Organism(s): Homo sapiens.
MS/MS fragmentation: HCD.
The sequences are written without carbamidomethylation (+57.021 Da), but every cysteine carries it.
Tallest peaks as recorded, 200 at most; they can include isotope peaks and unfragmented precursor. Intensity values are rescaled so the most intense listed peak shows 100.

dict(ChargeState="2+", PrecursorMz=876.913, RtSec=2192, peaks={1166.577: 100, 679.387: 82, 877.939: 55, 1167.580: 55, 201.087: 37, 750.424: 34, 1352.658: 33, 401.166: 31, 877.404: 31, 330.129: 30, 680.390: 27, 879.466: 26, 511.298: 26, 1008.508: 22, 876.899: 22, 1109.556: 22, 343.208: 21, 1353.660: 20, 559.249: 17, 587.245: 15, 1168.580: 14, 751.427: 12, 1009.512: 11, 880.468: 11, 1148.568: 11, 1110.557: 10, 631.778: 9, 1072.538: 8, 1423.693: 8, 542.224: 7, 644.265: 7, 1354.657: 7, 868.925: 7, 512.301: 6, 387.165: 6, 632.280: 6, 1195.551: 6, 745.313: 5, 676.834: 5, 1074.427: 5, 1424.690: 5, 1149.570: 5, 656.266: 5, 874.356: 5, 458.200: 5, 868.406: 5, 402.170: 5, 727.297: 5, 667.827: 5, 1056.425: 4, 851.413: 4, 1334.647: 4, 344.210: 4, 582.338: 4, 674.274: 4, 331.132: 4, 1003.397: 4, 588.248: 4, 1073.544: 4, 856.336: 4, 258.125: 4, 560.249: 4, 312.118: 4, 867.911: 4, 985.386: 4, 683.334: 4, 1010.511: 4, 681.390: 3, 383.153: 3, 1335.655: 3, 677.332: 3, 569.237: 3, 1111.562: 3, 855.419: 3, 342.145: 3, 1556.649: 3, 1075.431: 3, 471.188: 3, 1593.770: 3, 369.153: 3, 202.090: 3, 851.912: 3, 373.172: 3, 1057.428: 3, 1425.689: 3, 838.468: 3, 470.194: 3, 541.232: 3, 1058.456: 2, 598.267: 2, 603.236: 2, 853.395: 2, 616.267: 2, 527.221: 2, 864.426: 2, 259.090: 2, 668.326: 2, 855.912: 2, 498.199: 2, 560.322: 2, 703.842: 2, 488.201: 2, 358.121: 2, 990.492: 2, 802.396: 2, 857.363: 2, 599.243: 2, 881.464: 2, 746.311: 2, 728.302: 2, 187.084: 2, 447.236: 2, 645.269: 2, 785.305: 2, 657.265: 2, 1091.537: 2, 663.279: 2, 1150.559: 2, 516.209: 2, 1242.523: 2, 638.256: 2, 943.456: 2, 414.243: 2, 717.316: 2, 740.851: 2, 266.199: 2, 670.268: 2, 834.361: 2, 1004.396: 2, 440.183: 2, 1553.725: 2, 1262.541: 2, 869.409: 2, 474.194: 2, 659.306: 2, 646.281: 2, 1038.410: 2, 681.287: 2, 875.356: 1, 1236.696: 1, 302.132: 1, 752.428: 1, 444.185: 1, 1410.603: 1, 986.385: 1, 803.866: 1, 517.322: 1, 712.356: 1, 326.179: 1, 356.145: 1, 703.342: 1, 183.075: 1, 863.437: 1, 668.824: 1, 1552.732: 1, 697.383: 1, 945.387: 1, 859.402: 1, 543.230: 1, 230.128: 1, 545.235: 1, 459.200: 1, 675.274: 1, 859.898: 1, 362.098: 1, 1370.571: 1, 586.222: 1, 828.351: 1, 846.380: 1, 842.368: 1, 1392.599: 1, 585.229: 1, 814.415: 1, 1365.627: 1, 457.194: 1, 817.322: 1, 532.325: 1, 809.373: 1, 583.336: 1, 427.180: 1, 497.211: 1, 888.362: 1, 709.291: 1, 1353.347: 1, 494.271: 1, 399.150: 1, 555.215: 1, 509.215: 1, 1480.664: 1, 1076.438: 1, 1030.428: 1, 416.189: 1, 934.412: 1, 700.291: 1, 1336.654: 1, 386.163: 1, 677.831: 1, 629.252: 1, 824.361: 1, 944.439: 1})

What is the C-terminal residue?
The residue is arginine (R).

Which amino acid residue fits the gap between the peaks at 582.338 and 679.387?
The peaks are 97.049 apart, matching proline (P) with residue mass 97.053.

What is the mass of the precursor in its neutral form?
Neutral mass = 2 × (m/z − 1.00728) = 1751.811 Da.

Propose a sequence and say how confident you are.
AEEAWGTEEAPAPAPAR
Estimated probability: 0.99
Alternative assignments: none

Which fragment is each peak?
- 343.208: y3
- 414.243: y4
- 511.298: y5
- 582.338: y6
- 679.387: y7
- 750.424: y8
- 879.466: y9
- 1008.508: y10
- 1109.556: y11
- 1166.577: y12
- 1352.658: y13
- 676.834: y13 2+
- 1423.693: y14
- 712.356: y14 2+
- 1552.732: y15
- 201.087: b2
- 330.129: b3
- 401.166: b4
- 587.245: b5
- 644.265: b6
- 745.313: b7
- 874.356: b8
- 1003.397: b9
- 1074.427: b10
- 1242.523: b12
- 1410.603: b14
- 326.179: y3-NH3
- 494.271: y5-NH3
- 990.492: y10-H2O
- 1091.537: y11-H2O
- 1148.568: y12-H2O
- 1334.647: y13-H2O
- 667.827: y13-H2O 2+
- 703.342: y14-H2O 2+
- 703.842: y14-NH3 2+
- 183.075: b2-H2O
- 312.118: b3-H2O
- 383.153: b4-H2O
- 569.237: b5-H2O
- 727.297: b7-H2O
- 985.386: b9-H2O
- 1056.425: b10-H2O
- 1392.599: b14-H2O
- 302.132: a3
- 373.172: a4
- 559.249: a5
- 616.267: a6
- 717.316: a7
- 867.911: precursor-H2O 2+
- 868.406: precursor-NH3 2+
- 230.128: internal AW-CO
- 258.125: internal AW
- 259.090: internal EE
- 369.153: internal EAW-H2O
- 387.165: internal EAW
- 416.189: internal AWGT
- 427.180: internal EEAP
- 444.185: internal EAWG
- 474.194: internal WGTE
- 516.209: internal EEAW
- 202.090: b2 M+1
- 331.132: b3 M+1
- 344.210: y3 M+1
- 402.170: b4 M+1
- 512.301: y5 M+1
- 560.249: a5 M+1
- 583.336: y6 M+1
- 588.248: b5 M+1
- 645.269: b6 M+1
- 668.326: y13-H2O 2+ M+1
- 668.824: y13-H2O 2+ M+2
- 677.332: y13 2+ M+1
- 677.831: y13 2+ M+2
- 680.390: y7 M+1
- 681.390: y7 M+2
- 728.302: b7-H2O M+1
- 746.311: b7 M+1
- 751.427: y8 M+1
- 752.428: y8 M+2
- 875.356: b8 M+1
- 880.468: y9 M+1
- 881.464: y9 M+2
- 986.385: b9-H2O M+1
- 1004.396: b9 M+1
- 1009.512: y10 M+1
- 1010.511: y10 M+2
- 1057.428: b10-H2O M+1
- 1075.431: b10 M+1
- 1076.438: b10 M+2
- 1110.557: y11 M+1
- 1111.562: y11 M+2
- 1149.570: y12-H2O M+1
- 1167.580: y12 M+1
- 1168.580: y12 M+2
- 1335.655: y13-H2O M+1
- 1336.654: y13-H2O M+2
- 1353.660: y13 M+1
- 1354.657: y13 M+2
- 1424.690: y14 M+1
- 1425.689: y14 M+2
- 1553.725: y15 M+1

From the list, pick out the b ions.
b2, b3, b4, b5, b6, b7, b8, b9, b10, b12 and b14.